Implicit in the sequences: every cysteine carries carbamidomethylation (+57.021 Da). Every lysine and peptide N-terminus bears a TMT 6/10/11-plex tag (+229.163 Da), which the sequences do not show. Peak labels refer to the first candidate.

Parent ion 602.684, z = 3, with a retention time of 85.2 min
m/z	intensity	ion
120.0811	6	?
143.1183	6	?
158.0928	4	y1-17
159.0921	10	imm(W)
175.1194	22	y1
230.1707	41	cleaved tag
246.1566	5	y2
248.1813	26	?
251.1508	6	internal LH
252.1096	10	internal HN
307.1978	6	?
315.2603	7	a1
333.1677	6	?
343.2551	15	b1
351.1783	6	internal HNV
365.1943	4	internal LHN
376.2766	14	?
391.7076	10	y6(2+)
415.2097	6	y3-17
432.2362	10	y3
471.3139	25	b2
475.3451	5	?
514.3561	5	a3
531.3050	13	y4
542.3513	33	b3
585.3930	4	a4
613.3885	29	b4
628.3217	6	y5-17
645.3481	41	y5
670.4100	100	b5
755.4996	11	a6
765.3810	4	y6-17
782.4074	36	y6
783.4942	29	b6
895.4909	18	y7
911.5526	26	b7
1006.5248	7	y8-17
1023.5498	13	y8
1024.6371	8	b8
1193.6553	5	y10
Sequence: LQAAGIQLHNVWAR [99%]
PTMs: only the fixed ones
Chemical formula: C79[13C]4H133N24[15N]O20
Calculated mass: 1805.0263 Da
Explained intensity: 89%
Neutral mass: 1805.030 Da

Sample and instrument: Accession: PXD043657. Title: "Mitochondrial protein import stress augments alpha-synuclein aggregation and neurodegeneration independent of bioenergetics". The sample under study is from Mus musculus. Recorded for this sample: material: spinal cord, Triton X-100 insoluble fraction; extract: 0.5% Triton X-100 insoluble fraction. Digested with trypsin. Mass spectrometer: Orbitrap Fusion Lumos.